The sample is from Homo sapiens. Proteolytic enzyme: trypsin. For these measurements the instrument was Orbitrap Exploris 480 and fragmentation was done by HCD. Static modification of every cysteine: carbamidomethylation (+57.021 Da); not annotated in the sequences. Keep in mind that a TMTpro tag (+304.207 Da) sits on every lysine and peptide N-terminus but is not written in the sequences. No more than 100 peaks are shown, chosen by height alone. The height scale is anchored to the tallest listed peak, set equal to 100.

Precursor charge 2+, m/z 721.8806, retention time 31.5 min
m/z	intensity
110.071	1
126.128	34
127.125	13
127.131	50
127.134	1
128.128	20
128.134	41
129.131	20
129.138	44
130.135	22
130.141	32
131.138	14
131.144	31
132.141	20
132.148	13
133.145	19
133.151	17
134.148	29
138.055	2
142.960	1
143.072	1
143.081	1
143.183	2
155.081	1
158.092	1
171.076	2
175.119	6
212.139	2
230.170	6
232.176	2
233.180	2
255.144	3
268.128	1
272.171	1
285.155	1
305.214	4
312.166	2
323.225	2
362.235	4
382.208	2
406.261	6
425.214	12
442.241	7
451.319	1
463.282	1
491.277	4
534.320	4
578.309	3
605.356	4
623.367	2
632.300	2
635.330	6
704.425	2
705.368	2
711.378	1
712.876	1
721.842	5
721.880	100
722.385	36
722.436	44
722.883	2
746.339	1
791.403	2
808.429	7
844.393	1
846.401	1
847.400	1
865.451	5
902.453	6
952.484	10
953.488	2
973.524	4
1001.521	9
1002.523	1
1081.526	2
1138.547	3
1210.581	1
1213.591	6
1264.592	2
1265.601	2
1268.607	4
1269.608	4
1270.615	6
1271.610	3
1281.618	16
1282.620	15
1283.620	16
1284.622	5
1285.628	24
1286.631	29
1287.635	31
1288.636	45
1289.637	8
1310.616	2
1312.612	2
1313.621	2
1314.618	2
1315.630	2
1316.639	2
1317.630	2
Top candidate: GESGPP[Oxidation]GVP[Oxidation]GPR
Confidence: 0.75
Not ruled out: something unlisted [0.25]
Annotated peaks: 126.128 is reporter ion, 127.125 is reporter ion, 127.131 is reporter ion, 127.134 is reporter ion, 128.128 is reporter ion, 128.134 is reporter ion, 129.131 is reporter ion, 129.138 is reporter ion, 130.135 is reporter ion, 130.141 is reporter ion, 131.138 is reporter ion, 131.144 is reporter ion, 132.141 is reporter ion, 132.148 is reporter ion, 133.145 is reporter ion, 133.151 is reporter ion, 134.148 is reporter ion, 158.092 is y1-NH3, 175.119 is y1, 255.144 is y2-NH3, 268.128 is GPP[Oxidation] internal, 272.171 is y2, 305.214 is intact tag, 312.166 is y3-NH3, 362.235 is b1, 425.214 is y4-NH3, 442.241 is y4, 463.282 is a2, 491.277 is b2, 578.309 is b3, 635.330 is b4, 711.378 is y7, 712.876 is prec-H2O²⁺, 721.880 is prec²⁺, 722.385 is prec²⁺ M+1, 722.883 is prec²⁺ M+2, 791.403 is y8-NH3, 808.429 is y8, 865.451 is y9, 902.453 is b7, 952.484 is y10, 953.488 is y10 M+1, 973.524 is a8, 1001.521 is b8, 1002.523 is b8 M+1, 1081.526 is y11